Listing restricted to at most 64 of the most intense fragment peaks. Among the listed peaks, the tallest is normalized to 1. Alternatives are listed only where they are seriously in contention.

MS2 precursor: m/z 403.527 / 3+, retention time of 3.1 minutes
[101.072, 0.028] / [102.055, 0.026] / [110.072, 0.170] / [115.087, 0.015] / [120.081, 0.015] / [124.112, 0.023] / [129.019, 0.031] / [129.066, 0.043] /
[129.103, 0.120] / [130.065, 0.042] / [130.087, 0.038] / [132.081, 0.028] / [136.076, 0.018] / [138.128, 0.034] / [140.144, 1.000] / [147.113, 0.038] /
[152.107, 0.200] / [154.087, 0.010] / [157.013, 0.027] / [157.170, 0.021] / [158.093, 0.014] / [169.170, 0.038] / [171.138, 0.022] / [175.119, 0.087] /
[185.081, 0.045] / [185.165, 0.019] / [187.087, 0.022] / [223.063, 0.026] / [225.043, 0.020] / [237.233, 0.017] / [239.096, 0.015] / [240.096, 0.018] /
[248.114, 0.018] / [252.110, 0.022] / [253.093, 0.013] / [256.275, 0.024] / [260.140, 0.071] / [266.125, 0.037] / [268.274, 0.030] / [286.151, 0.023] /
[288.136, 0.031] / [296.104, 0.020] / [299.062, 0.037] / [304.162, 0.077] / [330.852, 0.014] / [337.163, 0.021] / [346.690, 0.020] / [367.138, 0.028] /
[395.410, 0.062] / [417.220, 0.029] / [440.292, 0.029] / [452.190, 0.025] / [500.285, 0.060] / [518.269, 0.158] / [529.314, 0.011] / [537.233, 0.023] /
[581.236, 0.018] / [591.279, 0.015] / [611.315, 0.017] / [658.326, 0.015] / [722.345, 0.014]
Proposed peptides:
#1 GAHADEQK[Crotonyl]ER [almost certain, 99%]
Monoisotopic mass: 1207.5582 Da
Matched intensity: 21%
Backbone bonds with an ion: 8 of 9
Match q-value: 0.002
Protein: Small heat shock protein IbpA (ibpA, P0C055)
Residues: 74-83
Observed mass: 1207.559 Da
Stretches of unproven order: G1-A2
Interpreted peaks: {"110.072": "immonium H", "175.119": "y1", "304.162": "y2", "500.285": "y3", "129.066": "b2", "266.125": "b3", "101.072": "a2", "102.055": "immonium E", "452.190": "b5", "286.151": "y2-H2O", "337.163": "b4", "248.114": "b3-H2O", "581.236": "b6", "611.315": "y4-NH3", "158.093": "y1-NH3"}

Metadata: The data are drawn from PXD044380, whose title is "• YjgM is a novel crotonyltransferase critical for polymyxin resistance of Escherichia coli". Organism of origin: Escherichia coli. The sample: material: whole-cell protein; genotype: wild type; extract: crotonyl-lysine peptide enrichment. Peptides were produced with trypsin as the protease. The instrument in this experiment was Q Exactive; ions were fragmented by HCD.